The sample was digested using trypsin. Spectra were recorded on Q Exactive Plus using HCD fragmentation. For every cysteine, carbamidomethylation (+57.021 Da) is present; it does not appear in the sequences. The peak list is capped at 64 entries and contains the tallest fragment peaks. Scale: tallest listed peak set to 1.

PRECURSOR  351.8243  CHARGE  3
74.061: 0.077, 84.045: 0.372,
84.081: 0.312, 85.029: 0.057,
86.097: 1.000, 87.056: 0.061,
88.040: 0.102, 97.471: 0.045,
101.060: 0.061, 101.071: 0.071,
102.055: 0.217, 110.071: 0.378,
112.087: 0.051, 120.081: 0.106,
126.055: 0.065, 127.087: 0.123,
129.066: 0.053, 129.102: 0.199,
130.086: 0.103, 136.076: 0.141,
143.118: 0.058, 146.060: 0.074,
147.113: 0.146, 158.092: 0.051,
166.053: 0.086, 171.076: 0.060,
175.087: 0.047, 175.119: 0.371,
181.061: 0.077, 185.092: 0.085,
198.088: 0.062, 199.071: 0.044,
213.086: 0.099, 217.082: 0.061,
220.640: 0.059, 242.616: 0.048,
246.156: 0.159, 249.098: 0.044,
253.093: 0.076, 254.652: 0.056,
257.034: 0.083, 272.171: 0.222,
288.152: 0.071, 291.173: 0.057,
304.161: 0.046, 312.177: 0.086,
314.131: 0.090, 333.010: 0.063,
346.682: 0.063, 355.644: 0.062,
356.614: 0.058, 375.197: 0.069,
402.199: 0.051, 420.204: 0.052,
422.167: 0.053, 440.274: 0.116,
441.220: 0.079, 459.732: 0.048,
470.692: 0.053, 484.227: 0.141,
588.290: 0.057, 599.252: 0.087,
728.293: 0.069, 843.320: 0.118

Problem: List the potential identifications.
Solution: IPDEN[+0.9840]GHDR
Probability: 99%

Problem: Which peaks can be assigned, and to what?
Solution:
* 86.10 = imm L/I
* 110.07 = imm H
* 84.05 = imm E-H2O
* 175.12 = y1
* 102.06 = imm E
* 484.23 = y4
* 843.32 = y7
* 88.04 = imm D
* 314.13 = y8³⁺
* 599.25 = y5
* 728.29 = y6
* 355.64 = y6-H2O²⁺
* 422.17 = y7²⁺
* 470.69 = y8²⁺
* 158.09 = y1-NH3
* 112.09 = imm R-NH3
* 242.62 = y4²⁺